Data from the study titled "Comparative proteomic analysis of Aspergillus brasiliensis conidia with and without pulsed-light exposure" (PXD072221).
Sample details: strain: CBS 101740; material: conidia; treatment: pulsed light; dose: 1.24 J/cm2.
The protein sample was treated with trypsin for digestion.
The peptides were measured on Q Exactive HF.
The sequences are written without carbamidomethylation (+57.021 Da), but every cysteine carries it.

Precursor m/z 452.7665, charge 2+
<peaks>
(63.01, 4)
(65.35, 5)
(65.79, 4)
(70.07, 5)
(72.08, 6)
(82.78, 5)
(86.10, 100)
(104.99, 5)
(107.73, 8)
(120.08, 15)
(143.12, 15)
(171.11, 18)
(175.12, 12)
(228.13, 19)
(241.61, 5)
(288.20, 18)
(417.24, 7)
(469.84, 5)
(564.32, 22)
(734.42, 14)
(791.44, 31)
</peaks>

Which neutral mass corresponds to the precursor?
Taking the proton mass 1.00728 off the m/z and then multiplying by 2 gives 903.518 Da.

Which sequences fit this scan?
LGGLFELR
How sure: 99%

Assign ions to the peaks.
86.10 is immonium L/I; 120.08 is immonium F; 143.12 is a2; 171.11 is b2; 175.12 is y1; 228.13 is b3; 288.20 is y2; 417.24 is y3; 564.32 is y4; 734.42 is y6; 791.44 is y7

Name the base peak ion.
The ion immonium L/I gives the peak at m/z 86.10; it corresponds to the immonium ion of leucine or isoleucine.

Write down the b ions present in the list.
b2 and b3.